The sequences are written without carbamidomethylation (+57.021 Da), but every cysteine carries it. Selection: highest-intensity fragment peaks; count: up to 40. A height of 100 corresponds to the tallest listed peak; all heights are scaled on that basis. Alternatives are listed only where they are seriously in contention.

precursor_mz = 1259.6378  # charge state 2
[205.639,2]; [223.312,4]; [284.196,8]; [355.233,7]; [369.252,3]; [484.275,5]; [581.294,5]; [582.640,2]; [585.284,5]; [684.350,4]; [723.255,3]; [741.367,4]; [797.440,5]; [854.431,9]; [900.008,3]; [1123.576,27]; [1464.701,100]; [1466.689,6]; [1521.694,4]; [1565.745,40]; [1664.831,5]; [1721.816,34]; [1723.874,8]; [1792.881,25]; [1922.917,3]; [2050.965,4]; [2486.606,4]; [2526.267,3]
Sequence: LVAALEEAGVTPEDGLVCLAGFMR - highly likely, 90%
PTMs: only the fixed ones
Chemical formula: C110H180N28O35S2
Mass error: +0.1 ppm
Bond coverage: 10 of 23
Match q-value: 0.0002
Protein match: phosphoribosylglycinamide formyltransferase 1 (purN, A0A060HRC6)
Observed mass: 2517.261 Da
Marked peaks: 581.294 (y5+), 1123.576 (y10+), 1464.701 (y13+), 1565.745 (y14+), 1664.831 (y15+), 1721.816 (y16+), 1792.881 (y17+), 2050.965 (y19+), 284.196 (b3+), 355.233 (b4+), 797.440 (b8+)

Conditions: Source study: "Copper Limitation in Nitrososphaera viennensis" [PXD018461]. In terms of species, the sample is from Nitrososphaera viennensis EN76. Recorded for this sample: strain: EN76; material: cells; treatment: copper limitation (TETA chelator); time: 13 days; extract: TRIzol protein extract. Proteolytic enzyme: trypsin. MS instrument: Q Exactive Plus. The peak lists were processed by MaxQuant, which moves fragments of known charge to their 1+ m/z.